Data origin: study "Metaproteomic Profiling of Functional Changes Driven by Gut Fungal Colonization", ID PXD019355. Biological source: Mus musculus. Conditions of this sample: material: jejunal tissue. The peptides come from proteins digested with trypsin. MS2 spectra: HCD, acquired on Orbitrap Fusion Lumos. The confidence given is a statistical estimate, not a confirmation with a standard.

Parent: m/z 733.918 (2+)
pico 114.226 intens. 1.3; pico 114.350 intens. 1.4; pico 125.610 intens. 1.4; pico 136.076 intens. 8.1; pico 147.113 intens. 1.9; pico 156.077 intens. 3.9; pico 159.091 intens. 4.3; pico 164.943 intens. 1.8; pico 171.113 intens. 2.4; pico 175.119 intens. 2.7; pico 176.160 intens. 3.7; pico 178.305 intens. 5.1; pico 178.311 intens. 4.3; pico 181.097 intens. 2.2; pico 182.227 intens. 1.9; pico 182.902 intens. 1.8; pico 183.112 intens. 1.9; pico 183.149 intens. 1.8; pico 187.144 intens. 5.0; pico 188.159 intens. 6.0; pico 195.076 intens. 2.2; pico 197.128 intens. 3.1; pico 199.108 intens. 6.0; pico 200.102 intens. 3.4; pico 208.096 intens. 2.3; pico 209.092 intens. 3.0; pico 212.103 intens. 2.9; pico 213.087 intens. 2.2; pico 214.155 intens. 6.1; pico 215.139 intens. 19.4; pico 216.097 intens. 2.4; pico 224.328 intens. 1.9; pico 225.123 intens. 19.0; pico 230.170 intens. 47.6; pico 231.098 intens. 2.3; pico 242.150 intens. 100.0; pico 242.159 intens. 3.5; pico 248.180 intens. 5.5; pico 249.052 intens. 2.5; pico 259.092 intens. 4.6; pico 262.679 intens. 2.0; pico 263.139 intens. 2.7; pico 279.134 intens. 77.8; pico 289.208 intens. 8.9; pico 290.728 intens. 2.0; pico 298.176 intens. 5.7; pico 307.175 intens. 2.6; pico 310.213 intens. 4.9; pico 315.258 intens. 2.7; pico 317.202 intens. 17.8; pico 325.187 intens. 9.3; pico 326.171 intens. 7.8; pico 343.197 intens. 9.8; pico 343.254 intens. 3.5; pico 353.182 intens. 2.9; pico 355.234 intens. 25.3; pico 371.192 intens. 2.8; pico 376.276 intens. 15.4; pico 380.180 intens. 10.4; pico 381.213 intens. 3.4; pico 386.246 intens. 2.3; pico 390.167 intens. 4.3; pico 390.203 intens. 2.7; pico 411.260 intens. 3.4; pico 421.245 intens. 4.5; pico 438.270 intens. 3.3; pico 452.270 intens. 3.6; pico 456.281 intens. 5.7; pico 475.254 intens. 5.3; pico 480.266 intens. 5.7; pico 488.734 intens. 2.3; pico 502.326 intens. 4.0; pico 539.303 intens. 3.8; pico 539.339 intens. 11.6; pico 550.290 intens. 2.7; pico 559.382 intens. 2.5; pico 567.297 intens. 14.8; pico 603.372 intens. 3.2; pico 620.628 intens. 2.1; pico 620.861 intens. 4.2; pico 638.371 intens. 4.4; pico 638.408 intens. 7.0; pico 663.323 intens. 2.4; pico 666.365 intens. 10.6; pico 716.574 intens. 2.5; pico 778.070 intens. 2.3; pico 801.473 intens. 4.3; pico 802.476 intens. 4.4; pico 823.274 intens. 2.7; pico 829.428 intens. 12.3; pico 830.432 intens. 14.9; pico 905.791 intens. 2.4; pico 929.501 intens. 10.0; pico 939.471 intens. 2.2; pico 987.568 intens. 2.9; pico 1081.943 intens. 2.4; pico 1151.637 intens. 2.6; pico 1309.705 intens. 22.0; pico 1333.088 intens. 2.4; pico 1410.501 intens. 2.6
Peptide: [TMT6plex]-SYSVYVYK[TMT6plex]
Conf.: near certain
Mods: a TMT 6/10/11-plex tag on the N-terminus and a TMT 6/10/11-plex tag on K8; Formula: C65[13C]8H109N11[15N]2O18; Calculated monoisotopic mass: 1465.8223 Da; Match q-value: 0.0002; Specificity: one end was not made by the enzyme; Residues whose order the peaks leave open: none
Peak assignments:
ion	m/z
imm(Y)	136.076
intact tag	230.170
a1	289.208
b1	317.202
y1	376.276
a2	452.270
b2	480.266
a3	539.303
y2	539.339
b3	567.297
a4	638.371
y3	638.408
b4	666.365
y4	801.473
y4 M+1	802.476
b5	829.428
y6	987.568